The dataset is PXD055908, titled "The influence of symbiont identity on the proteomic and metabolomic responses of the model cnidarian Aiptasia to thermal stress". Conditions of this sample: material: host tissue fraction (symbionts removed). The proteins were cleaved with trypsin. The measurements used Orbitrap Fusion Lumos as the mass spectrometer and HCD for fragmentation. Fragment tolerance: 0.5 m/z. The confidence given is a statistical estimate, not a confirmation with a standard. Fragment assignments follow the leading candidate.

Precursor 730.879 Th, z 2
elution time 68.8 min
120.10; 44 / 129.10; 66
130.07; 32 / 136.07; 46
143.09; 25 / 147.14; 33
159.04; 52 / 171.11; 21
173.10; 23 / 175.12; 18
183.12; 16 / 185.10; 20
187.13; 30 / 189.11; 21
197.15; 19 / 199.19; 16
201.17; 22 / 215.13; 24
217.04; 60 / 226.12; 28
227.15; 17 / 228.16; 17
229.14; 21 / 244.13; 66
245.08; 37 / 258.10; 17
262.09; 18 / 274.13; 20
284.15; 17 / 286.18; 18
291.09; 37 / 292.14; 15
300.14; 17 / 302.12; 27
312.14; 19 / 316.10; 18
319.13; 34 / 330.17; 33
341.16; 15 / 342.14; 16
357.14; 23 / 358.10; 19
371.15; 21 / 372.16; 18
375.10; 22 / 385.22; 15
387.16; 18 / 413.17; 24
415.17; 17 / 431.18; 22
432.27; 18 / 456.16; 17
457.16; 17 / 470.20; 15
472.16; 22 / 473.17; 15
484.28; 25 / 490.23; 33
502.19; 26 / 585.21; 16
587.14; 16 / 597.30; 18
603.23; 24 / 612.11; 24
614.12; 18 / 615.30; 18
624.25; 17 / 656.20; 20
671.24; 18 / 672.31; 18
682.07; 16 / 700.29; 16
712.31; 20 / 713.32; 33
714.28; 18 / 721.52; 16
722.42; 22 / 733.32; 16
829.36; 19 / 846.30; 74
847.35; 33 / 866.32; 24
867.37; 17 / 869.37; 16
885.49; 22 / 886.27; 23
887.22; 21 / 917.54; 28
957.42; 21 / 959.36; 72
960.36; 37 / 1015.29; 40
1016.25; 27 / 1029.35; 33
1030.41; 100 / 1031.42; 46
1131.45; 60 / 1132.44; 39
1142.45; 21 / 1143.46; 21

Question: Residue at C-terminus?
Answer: Lysine (K).

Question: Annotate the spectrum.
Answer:
  129.10 y1-18
  147.14 y1
  189.11 a2
  217.04 b2
  262.09 y2
  302.12 a3
  312.14 b3-18
  330.17 b3
  357.14 y3-18
  375.10 y3
  413.17 b4-18
  431.18 b4
  484.28 b5-18
  490.23 y4
  502.19 b5
  585.21 y5-18
  597.30 b6-18
  603.23 y5
  615.30 b6
  712.31 b7-17
  846.30 y7
  847.35 y7 isotope
  959.36 y8
  960.36 y8 isotope
  1030.41 y9
  1031.42 y9 isotope
  1131.45 y10
  1132.44 y10 isotope

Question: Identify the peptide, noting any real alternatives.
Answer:
* TDLTAINELDLDK (prob. 0.99)